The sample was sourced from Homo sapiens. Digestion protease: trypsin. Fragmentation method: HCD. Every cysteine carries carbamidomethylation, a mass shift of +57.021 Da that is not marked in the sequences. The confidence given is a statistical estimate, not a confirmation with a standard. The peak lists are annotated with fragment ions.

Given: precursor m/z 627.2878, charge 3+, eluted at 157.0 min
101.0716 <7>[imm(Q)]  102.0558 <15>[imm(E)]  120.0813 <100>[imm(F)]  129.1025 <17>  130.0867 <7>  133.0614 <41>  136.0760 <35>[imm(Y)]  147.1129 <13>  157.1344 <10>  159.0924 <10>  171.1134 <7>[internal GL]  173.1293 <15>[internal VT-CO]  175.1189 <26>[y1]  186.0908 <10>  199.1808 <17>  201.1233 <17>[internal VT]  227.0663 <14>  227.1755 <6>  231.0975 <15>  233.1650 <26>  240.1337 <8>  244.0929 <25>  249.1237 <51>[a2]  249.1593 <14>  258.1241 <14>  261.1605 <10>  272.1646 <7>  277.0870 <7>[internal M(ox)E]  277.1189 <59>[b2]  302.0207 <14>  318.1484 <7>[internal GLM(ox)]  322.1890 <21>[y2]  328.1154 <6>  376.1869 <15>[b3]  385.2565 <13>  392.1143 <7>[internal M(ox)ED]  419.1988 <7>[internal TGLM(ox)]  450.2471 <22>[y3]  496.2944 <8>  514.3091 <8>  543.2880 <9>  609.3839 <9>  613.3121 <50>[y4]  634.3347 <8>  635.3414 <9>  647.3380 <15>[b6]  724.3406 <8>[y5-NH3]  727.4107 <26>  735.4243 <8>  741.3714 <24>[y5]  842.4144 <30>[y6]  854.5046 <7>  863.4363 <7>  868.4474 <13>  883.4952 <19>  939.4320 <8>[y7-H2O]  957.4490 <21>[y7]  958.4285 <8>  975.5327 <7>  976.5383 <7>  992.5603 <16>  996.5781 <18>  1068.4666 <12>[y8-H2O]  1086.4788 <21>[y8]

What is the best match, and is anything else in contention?
  FEVTGLM(ox)EDTQYQFR (99%)

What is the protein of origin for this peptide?
Titin (TTN, Q8WZ42), residues 20576 to 20590.